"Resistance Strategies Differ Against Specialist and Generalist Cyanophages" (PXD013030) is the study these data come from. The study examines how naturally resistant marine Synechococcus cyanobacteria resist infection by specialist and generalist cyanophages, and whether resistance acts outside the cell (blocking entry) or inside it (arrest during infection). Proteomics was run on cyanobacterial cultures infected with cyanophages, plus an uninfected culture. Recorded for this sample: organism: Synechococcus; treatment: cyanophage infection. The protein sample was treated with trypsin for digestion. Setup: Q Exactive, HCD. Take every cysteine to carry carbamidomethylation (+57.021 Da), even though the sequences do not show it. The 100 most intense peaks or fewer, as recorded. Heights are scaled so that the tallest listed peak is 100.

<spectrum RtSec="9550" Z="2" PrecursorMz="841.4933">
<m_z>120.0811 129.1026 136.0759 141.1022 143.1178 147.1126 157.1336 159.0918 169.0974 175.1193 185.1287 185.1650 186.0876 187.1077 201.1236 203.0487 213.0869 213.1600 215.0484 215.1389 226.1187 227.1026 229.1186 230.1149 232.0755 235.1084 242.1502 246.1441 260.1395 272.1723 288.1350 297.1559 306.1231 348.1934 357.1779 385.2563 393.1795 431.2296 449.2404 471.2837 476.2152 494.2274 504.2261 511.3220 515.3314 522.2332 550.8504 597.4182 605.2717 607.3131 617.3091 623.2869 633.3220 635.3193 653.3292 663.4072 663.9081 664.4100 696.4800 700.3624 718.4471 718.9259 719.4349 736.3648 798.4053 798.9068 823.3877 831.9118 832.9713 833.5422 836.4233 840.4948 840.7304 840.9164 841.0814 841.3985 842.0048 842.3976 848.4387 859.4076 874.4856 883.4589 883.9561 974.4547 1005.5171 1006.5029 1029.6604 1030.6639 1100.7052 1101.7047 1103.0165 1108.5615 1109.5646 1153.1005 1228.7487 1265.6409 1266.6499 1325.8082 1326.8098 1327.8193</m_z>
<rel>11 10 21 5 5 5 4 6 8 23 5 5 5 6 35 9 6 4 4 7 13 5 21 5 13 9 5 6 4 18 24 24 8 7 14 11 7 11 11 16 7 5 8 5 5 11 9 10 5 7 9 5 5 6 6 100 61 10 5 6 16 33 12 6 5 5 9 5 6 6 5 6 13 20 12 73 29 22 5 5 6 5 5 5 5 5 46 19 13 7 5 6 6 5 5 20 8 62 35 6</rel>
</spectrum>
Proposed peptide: DIQPQAPVHVLVIPR (confident)
Precursor error: +2.7 ppm | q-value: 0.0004 | Observed mass: 1680.972 Da
Ions assigned:
y12^2: 663.4072
y12: 1325.8082
y12^2 M+1: 663.9081
y9: 1029.6604
y12 M+1: 1326.8098
a2: 201.1236
y13-17^2: 718.9259
internal-PQA: 297.1559
y1: 175.1193
b2: 229.1186
y9 M+1: 1030.6639
y2: 272.1723
b3: 357.1779
internal-QP: 226.1187
y10: 1100.7052
y3: 385.2563
y12^2 M+2: 664.4100
y5: 597.4182
y10^2: 550.8504
internal-AP: 169.0974
y10 M+1: 1101.7047
y7: 833.5422
y12 M+2: 1327.8193
b6: 653.3292
b6-18: 635.3193
p-17^2: 832.9713
y9^2: 515.3314
y11: 1228.7487
internal-VL-28: 185.1650
internal-IQ: 242.1502
y6: 696.4800
internal-AP-28: 141.1022
internal-VL: 213.1600